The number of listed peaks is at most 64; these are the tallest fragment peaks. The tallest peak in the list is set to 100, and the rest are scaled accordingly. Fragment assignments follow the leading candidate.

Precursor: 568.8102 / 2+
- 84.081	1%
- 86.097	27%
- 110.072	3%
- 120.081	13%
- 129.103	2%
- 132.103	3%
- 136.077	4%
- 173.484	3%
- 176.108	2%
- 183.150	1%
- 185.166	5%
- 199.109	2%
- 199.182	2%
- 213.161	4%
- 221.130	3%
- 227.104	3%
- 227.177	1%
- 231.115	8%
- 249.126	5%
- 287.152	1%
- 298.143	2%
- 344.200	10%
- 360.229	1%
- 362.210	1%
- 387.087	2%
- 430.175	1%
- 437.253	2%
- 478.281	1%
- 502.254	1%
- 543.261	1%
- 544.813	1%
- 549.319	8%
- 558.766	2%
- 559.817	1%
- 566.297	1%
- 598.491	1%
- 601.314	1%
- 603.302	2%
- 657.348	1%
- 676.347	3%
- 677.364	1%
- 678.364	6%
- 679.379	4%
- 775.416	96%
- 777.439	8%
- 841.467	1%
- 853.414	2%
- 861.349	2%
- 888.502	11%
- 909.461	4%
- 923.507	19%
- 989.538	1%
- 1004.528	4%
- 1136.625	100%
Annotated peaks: 478.281 [y(4)] | 549.319 [y(5)] | 678.364 [y(6)] | 775.416 [y(7)] | 888.502 [y(8)] | 249.126 [b(2)] | 362.210 [b(3)] | 231.115 [b(2)-H2O] | 344.200 [b(3)-H2O] | 221.130 [a(2)] | 1136.625 [precursor] | 199.109 [internal PE-CO] | 227.104 [internal PE] | 298.143 [internal PEA] | 601.314 [internal PEAFR] | 86.097 [imm L/I] | 120.081 [imm F]
Top candidate: FTIPEAFRGV - high
Modified residues: none
Chemical formula: C54H81N13O14
Calculated monoisotopic mass: 1135.6026 Da
Bonds covered: 5 of 9
From protein: Chloride intracellular channel protein 1 (CLIC1, O00299)
Organism: Homo sapiens
Observed mass: 1135.606 Da
Stretches of unproven order: F1-T2, F7-V10

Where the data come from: The sample material stems from Homo sapiens. Conditions of this sample: run type: fraction series; strain: SK-N-MC expressing HLA-A*02:01; material: cells; health: Ewing sarcoma; treatment: untreated; extract: HLA class I peptides (bb7.2 immunoprecipitation); fraction: 2. Sample preparation did not include digestion with a protease. The instrument was Orbitrap Fusion.